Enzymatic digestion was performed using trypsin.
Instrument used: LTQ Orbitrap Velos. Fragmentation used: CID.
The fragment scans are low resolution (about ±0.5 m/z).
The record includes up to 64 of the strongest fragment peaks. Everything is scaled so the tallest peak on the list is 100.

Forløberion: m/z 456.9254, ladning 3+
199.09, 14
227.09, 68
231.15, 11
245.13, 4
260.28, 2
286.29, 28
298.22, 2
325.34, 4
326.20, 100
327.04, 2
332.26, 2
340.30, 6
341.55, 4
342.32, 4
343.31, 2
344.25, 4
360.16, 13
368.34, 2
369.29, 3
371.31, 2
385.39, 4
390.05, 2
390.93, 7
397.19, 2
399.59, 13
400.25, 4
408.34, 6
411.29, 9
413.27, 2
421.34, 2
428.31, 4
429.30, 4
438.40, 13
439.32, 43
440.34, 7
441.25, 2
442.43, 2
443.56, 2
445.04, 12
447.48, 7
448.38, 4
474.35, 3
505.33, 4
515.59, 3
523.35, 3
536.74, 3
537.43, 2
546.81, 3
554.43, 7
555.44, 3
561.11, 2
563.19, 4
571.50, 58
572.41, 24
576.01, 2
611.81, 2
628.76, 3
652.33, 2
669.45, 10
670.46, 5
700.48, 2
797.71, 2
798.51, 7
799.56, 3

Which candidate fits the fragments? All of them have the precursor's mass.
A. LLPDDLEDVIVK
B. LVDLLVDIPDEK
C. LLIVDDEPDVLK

The answer is C.

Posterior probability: 99%
Labelled peaks: 227.09: b2, 260.28: y2, 286.29: y5(2+), 326.20: b6-H2O(2+), 340.30: b3, 408.34: y7(2+), 411.29: a4, 421.34: b4-H2O, 439.32: b4 or b8-H2O(2+), 474.35: y4, 554.43: b5, 571.50: y5, 572.41: y5 iso1, 669.45: b6, 670.46: b6 iso1, 700.48: y6, 798.51: b7, 799.56: b7 iso1